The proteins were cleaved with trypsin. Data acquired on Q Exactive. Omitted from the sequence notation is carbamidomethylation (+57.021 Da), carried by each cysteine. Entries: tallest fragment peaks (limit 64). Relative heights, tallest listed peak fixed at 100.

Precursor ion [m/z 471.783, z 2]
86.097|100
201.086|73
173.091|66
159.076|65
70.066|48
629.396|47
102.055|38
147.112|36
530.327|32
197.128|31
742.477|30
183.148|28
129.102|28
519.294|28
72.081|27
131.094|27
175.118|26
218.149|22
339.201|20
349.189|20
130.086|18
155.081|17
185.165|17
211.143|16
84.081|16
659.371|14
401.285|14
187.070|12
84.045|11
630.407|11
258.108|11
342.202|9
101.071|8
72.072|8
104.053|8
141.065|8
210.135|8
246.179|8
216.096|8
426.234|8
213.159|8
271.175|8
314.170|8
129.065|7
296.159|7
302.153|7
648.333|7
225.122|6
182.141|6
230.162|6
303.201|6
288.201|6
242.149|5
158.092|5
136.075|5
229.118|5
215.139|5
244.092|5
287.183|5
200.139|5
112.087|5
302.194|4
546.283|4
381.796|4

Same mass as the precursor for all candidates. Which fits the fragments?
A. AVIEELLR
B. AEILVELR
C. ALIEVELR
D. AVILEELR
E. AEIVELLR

Chosen: E (AEIVELLR). How many b and y ions does each candidate match? 5 for A, 6 for B, 2 for C, 4 for D and 8 for E.

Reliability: high
Marked peaks: 72.08 is immonium V, 84.05 is immonium E-H2O, 86.10 is immonium L/I, 102.06 is immonium E, 112.09 is immonium R-NH3, 158.09 is y_1-NH3, 173.09 is a_2, 175.12 is y_1, 201.09 is b_2, 271.18 is y_2-NH3, 288.20 is y_2, 296.16 is b_3-H2O, 314.17 is b_3, 342.20 is int(EIV), 401.29 is y_3, 530.33 is y_4, 629.40 is y_5, 742.48 is y_6